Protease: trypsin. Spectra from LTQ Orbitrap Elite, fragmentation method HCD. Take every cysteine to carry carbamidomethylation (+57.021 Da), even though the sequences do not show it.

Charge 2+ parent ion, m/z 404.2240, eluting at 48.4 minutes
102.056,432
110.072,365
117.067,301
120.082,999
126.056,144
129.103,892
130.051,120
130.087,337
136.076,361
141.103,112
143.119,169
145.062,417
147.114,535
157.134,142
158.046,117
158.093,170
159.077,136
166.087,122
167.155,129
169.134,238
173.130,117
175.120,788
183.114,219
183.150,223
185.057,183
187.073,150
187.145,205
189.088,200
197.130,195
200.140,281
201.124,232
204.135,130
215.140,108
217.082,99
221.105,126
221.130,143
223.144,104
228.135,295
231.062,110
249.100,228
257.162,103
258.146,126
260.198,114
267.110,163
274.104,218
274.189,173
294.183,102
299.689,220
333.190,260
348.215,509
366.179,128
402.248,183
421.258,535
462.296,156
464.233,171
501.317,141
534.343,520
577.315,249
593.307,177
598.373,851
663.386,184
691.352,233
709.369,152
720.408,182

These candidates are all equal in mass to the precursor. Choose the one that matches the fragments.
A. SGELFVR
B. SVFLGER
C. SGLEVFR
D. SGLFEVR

Option A. b and y ions matched to peaks: 8 for A, 2 for B, 6 for C and 6 for D.

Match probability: 0.99
Assignments: 120.082 [Imm-F], 175.120 [y_1], 421.258 [y_3], 534.343 [y_4], 102.056 [Imm-E], 145.062 [b_2], 117.067 [a_2], 274.104 [b_3], 663.386 [y_5], 720.408 [y_6], 274.189 [y_2], 158.093 [y_1-NH3], 257.162 [y_2-NH3]